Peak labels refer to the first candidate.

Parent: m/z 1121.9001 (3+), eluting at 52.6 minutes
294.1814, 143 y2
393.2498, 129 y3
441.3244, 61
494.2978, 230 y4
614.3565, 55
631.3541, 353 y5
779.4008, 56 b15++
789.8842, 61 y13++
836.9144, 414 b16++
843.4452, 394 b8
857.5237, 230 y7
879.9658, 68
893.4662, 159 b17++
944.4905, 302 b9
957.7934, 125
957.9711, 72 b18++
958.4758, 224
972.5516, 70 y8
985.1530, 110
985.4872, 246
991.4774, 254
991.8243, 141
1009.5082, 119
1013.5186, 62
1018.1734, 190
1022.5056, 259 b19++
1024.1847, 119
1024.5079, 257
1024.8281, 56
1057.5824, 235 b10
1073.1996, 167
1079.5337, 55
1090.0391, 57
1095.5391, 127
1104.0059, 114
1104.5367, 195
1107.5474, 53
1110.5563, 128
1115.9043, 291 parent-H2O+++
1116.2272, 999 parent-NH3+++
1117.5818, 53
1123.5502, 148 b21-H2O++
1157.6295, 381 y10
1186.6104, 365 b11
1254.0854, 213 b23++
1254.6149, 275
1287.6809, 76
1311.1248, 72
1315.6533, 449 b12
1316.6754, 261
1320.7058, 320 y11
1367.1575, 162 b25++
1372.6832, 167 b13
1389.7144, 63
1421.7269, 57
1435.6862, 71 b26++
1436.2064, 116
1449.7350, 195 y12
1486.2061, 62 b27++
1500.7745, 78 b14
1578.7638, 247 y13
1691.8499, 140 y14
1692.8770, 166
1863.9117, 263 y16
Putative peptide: RTPAGNFVTLEEGKGDLEEYGQDLLHTVFK
Chance of being right: 0.99
Elemental formula: C150H231N39O49
Calculated mass: 3362.6783 Da
Precursor mass error: +0.1 ppm
Matched intensity: 65%
From protein: Nicotinamide phosphoribosyltransferase (NAMPT, P43490)
Location: 434-463
Organism: Homo sapiens
Measured neutral mass: 3362.678 Da

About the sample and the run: The sample analysed here came from Homo sapiens. The sample: run type: fraction series; strain: MHCC97H; material: cells; health: hepatocellular carcinoma; method: Q Exactive, data-dependent LC-MS/MS; fraction: fraction 12. Fragmentation by HCD.